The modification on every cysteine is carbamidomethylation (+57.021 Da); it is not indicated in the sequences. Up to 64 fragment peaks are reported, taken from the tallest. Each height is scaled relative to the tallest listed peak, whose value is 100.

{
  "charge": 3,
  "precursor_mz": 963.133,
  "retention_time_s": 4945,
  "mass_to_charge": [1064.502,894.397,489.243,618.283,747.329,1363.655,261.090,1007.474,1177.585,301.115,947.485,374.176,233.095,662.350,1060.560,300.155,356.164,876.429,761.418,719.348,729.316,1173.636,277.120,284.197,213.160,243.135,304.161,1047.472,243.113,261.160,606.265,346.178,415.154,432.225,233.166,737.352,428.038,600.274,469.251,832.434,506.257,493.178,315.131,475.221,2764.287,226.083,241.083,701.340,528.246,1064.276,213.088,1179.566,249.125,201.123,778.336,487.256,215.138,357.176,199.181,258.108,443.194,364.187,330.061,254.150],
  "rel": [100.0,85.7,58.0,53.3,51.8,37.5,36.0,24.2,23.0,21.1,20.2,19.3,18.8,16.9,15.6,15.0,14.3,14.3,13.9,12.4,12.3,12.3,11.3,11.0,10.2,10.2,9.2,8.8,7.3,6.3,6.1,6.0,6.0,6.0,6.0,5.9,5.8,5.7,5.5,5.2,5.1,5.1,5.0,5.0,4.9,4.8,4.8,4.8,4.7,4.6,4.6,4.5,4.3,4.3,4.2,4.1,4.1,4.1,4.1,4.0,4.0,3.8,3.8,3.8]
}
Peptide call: EMILSYLNQGDFIGELGLFEEGQER
Confidence in the match: firm
PTMs: none; Explained intensity: 79%; Cleavages seen: 14 of 24; Source protein: Catabolite activator protein (crp, A0A377WT40); Protein positions: 59-83; Taxon: Klebsiella pneumoniae; Neutral mass: 2886.377 Da; Stretches of unproven order: E1-M2, S5-Y6, L7-I13, G14-E15, E24-R25
Peak annotations: 201.123 internal LS, 215.138 internal EL-CO, 233.095 a2, 233.166 internal FI-CO, 243.135 internal EL, 249.125 internal FE-CO, 258.108 internal QE, 261.090 b2, 261.160 internal FI, 277.120 internal FE, 284.197 internal LGL, 300.155 internal IGE, 301.115 internal QGD, 304.161 y2, 315.131 internal EGQ, 346.178 a3, 356.164 b3-H2O, 357.176 internal GELG, 364.187 internal LSY, 374.176 b3, 415.154 internal NQGD, 432.225 y3, 469.251 b4-H2O, 487.256 b4, 489.243 y4, 600.274 y5-H2O, 618.283 y5, 719.348 b6-H2O, 729.316 y6-H2O, 737.352 b6, 747.329 y6, 832.434 b7-H2O, 894.397 y7, 1007.474 y8, 1047.472 y9-NH3, 1064.502 y9, 1177.585 y10, 1363.655 y12

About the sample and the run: Sample species: Klebsiella pneumoniae. Experimental condition: extract: phosphopeptide enrichment. The protease used was trypsin. Acquisition was done on TripleTOF 5600.